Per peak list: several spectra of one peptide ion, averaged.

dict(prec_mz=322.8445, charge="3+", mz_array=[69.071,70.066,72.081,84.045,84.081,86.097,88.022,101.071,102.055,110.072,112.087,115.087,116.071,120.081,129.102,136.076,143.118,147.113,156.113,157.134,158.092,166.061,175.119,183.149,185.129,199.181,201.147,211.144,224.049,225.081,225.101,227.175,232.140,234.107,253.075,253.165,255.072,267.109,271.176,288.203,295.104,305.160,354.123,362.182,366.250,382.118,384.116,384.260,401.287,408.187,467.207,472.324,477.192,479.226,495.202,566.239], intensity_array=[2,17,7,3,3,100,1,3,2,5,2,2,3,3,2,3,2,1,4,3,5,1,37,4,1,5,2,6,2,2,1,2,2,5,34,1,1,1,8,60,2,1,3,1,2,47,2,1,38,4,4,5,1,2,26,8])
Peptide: HPEMALIR - near certain
Modifications: none
Molecular formula: C42H71N13O11S
Share of listed intensity explained: 68%
Identified fragments: 70.066 immonium P; 84.045 immonium E-H2O; 86.097 immonium L/I; 102.055 immonium E; 110.072 immonium H; 112.087 immonium R-NH3; 157.134 int(AL-CO); 158.092 y1-NH3; 175.119 y1; 185.129 int(AL); 199.181 int(LI-CO); 201.147 y3 2+; 227.175 int(LI); 271.176 y2-NH3; 288.203 y2; 384.260 y3-NH3; 401.287 y3; 467.207 a4; 472.324 y4; 477.192 b4-H2O; 495.202 b4; 566.239 b5

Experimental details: Taxonomy: Escherichia coli. The fragments were produced by HCD.